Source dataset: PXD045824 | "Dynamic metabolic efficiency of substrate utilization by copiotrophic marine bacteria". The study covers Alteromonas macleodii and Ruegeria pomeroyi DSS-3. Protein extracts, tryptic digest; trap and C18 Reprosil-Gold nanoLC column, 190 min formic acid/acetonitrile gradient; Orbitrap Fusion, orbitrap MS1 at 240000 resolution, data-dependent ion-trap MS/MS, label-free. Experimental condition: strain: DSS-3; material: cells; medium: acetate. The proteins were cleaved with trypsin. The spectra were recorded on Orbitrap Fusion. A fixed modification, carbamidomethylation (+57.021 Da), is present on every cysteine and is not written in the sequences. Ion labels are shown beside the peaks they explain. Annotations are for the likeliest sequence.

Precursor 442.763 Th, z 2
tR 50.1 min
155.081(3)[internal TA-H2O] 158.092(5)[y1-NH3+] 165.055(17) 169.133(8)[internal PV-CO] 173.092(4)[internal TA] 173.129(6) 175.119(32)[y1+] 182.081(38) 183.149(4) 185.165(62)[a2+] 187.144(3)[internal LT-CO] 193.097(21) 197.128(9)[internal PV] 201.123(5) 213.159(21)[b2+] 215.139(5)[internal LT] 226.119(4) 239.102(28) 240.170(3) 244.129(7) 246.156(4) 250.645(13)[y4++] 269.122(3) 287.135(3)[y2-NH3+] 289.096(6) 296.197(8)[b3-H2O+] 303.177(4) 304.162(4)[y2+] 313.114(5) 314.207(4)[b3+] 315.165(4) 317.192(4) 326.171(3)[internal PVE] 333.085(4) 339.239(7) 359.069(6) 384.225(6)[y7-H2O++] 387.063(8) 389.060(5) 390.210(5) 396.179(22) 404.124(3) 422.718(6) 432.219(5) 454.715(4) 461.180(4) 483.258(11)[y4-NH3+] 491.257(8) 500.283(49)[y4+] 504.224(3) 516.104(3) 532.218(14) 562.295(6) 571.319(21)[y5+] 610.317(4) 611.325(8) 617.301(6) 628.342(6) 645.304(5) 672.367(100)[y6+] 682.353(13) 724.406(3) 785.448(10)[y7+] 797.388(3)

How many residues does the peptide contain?
It has 8 residues.

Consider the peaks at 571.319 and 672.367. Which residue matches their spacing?
The residue matching the gap of 101.048 is threonine (T), residue mass 101.048.

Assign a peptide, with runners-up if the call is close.
VLTAPVER
P(correct): 0.99

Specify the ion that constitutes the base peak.
That's y6+ at m/z 672.367, in other words the last 6 residues (TAPVER), charge 1+.

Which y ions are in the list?
y1, y2, y4, y5, y6 and y7.